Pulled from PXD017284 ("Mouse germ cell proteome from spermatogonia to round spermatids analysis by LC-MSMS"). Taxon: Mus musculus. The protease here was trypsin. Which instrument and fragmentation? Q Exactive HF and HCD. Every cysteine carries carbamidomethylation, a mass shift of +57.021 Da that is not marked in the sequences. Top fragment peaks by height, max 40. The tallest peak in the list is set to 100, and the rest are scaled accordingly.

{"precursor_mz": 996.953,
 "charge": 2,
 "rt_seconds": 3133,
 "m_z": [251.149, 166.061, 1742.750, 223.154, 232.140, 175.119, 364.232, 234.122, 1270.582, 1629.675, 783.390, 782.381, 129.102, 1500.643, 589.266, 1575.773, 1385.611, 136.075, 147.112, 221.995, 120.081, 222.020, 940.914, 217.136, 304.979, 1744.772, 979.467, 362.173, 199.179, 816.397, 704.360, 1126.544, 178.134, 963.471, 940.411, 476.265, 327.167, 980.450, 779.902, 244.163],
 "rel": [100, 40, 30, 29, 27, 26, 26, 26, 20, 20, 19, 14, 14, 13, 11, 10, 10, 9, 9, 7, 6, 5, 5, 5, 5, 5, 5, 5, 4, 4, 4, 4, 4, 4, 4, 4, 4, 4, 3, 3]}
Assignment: IHIEDDGSYFQVNQDGR
Chance of being right: 99%
Chemical formula: C85H125N25O31 | Monoisotopic mass: 1991.8973 Da | Matched intensity: 65% | Bonds covered: 12 of 16 | Protein: Cytosolic iron-sulfur assembly component 3 (Ciao3, Q7TMW6) | Precursor neutral mass: 1991.891 Da
Interpreted peaks: 175.119 is y1, 232.140 is y2, 589.266 is y5, 816.397 is y7, 963.471 is y8, 1126.544 is y9, 1270.582 is y11, 1385.611 is y12, 1500.643 is y13, 1629.675 is y14, 1742.750 is y15, 940.411 is y16++, 251.149 is b2, 364.232 is b3, 1744.772 is b15-NH3, 223.154 is a2, 120.081 is F immonium, 136.075 is Y immonium, 940.914 is y16++ iso1